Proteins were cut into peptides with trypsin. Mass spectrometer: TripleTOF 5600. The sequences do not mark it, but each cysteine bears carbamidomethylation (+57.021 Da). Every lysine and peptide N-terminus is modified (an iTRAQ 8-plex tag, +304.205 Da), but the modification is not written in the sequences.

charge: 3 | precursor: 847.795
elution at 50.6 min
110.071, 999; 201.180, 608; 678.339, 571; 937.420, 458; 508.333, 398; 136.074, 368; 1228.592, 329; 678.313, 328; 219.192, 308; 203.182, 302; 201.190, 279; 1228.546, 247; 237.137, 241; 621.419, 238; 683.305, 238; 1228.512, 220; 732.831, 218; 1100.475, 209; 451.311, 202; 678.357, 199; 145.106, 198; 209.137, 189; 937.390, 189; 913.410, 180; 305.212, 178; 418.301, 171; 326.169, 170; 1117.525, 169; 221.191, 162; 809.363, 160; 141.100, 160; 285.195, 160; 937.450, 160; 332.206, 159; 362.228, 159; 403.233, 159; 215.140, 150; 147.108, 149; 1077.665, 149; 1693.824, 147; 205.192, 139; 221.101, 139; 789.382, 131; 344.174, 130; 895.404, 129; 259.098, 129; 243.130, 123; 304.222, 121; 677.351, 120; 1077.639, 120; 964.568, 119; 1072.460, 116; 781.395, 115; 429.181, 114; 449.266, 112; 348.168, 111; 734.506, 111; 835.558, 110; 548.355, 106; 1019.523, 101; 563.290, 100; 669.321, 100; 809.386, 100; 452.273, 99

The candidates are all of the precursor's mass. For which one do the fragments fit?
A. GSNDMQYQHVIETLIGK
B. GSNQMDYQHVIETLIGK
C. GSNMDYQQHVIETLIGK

A = GSNDMQYQHVIETLIGK.

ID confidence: 0.99
Peak identities: 110.071 immonium H; 136.074 immonium Y; 305.212 cleaved tag; 362.228 b1+; 429.181 int. YQH; 449.266 b2+; 451.311 y1+; 508.333 y2+; 621.419 y3+; 678.339 b4+; 683.305 b9++; 732.831 b10++; 734.506 y4+; 789.382 b11++; 809.386 b5+; 835.558 y5+; 895.404 b13-H2O++; 937.450 b6+; 1077.665 y7+; 1100.475 b7+; 1228.546 b8+